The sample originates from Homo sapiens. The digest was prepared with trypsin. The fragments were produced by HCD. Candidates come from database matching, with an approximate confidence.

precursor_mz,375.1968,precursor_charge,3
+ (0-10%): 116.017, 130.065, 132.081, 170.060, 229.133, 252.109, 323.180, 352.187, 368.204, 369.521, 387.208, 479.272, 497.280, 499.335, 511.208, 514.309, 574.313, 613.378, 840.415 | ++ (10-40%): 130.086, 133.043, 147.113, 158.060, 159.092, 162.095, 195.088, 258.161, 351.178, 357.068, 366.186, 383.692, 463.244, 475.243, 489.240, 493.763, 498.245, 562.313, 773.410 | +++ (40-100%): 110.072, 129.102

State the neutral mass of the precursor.
M = (m/z − 1.00728) × 3 = 1122.569 Da.

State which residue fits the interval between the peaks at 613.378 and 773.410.
Difference 160.032, in line with cysteine (C) with carbamidomethylation (residue mass 160.031).

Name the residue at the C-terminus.
Lysine, symbol K.

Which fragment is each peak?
{"y1 +K": 147.11, "y4 +RPN": 514.31, "y5 +V": 613.38, "y6 +C(+57.02)": 773.41, "y6^2+": 387.21, "y9^2+ +GGV": 493.76, "b2 +HG": 195.09, "b3 +G": 252.11, "b4 +V": 351.18, "b5 +C(+57.02)": 511.21, "b7^2+ +VR": 383.69, "b9^2+ +PN": 489.24, "y1-H2O": 129.10, "y1-NH3": 130.09, "y4-NH3": 497.28, "a4": 323.18, "p-NH3^3+": 369.52, "internal RPN": 368.20, "H immonium": 110.07, "C(cam) immonium": 133.04}

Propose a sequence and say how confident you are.
HGGVC(+57.02)VRPNK
Reliability: near certain
Runners-up: none

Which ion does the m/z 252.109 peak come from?
Assignment for m/z 252.109: b3, i.e. the first 3 residues (HGG), charge 1+.

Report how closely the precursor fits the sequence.
The expected m/z is 375.1978, making the error -2.7 ppm.

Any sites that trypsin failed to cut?
None were missed.

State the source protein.
Hedgehog-interacting protein (HHIP, Q96QV1), residues 645 to 654.